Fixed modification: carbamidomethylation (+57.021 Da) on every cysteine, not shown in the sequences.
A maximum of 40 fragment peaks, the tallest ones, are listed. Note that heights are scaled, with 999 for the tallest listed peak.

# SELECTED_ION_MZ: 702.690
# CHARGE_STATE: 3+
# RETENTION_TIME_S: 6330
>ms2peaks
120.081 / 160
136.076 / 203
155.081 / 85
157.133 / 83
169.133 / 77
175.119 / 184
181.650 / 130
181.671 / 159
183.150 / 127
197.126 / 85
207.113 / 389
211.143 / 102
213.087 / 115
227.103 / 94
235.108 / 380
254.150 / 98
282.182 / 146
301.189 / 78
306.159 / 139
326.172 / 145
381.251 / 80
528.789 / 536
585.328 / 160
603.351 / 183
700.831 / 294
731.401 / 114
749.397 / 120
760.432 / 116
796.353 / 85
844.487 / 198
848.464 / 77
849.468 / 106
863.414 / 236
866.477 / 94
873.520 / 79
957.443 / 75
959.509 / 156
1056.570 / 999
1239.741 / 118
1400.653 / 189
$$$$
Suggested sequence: VPLAPEVPGELHAMMLDMR - 0.90
PTMs: none
Intensity explained: 20%
Backbone bonds with an ion: 6 of 18
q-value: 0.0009
From protein: ATPase BagB (bagB, I6Y498)
Location: 77-95
Species: Mycobacterium tuberculosis
Measured neutral mass: 2105.048 Da
Order taken from the database: V1-P2, L3-A4, P5-V7, P8-A13, M14-D17
Peak annotations: a2 at 169.133, y1 at 175.119, b2 at 197.126, y2 at 306.159, b4 at 381.251, y12++ at 700.831, y6 at 796.353, y15++ at 863.414, y12 at 1400.653

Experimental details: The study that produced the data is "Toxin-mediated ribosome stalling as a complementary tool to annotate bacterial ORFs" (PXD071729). Species: Mycobacterium tuberculosis H37Rv. Proteins were proteolysed with trypsin. MS instrument: Orbitrap Eclipse.